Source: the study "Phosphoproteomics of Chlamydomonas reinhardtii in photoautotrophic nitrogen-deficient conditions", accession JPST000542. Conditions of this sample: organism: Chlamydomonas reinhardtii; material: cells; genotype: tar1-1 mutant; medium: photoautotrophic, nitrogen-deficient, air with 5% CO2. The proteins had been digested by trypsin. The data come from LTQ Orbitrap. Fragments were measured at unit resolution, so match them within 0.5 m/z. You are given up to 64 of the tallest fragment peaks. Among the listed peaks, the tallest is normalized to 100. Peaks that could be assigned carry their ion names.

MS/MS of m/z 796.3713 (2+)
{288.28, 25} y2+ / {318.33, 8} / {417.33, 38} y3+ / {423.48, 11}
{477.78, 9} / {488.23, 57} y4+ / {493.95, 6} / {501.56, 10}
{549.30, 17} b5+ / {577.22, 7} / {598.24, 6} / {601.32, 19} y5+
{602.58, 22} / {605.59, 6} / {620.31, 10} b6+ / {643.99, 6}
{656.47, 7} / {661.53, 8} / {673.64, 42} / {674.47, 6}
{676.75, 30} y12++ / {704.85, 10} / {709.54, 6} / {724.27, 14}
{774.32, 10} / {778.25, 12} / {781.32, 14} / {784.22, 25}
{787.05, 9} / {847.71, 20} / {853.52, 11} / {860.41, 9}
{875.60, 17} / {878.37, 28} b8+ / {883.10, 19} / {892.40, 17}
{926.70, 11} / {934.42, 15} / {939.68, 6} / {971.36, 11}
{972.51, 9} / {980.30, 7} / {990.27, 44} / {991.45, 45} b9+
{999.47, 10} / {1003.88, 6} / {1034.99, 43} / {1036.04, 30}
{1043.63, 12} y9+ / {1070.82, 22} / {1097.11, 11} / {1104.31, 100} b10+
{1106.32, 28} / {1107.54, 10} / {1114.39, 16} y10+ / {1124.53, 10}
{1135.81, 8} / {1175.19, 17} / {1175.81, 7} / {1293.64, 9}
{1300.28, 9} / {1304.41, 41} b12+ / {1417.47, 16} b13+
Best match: [Gln->pyro-Glu]-QQS[Phospho]AAAEELLAELR
Confidence: 99%
Theoretical neutral mass: 1590.7291 Da